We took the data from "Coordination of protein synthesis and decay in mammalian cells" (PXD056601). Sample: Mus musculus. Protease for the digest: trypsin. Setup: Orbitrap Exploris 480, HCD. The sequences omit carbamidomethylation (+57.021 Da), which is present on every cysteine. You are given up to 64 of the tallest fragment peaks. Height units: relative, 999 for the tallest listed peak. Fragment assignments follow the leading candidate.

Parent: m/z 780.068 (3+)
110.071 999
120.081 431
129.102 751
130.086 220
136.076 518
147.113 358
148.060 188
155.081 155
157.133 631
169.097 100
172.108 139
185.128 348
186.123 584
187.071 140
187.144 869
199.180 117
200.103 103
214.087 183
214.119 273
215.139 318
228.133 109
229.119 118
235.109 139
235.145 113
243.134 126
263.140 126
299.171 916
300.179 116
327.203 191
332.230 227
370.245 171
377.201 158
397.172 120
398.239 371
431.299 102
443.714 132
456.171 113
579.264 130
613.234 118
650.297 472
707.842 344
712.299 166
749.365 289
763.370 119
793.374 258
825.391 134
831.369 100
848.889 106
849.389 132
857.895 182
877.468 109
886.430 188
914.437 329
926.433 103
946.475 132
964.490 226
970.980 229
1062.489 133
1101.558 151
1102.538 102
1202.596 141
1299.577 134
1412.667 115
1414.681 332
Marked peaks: Imm-H 110.071, b3 299.171, y1-H2O 129.102, a2 157.133, internal GK 186.123, b4 398.239, y1 147.113, b2 185.128, y12++ 707.842, y12 1414.681, y16++ 914.437, internal LE-CO 215.139, internal NV 214.119, y14++ 793.374, y17++ 970.980, y3 332.230, y8 964.490, y1-NH3 130.086, internal INV 327.203, y15++ 857.895, a4 370.245, y9 1101.558, y10 1202.596, internal EG 187.071, y8-H2O 946.475, y15-NH3++ 849.389, internal LE 243.134, internal IN 228.133, y7 877.468, y15-H2O++ 848.889, y4 431.299
Putative IDs:
1. AINVLLEGNPDTHSWEMVGKK 0.99
Modified residues: none
Chemical formula: C103H164N28O32S
Calculated monoisotopic mass: 2337.1787 Da
Cleavages seen: 14 of 20
Measured neutral mass: 2337.182 Da
Order not shown by the fragments: A1-I2, G8-N9, P10-D11, W15-M17, G19-K20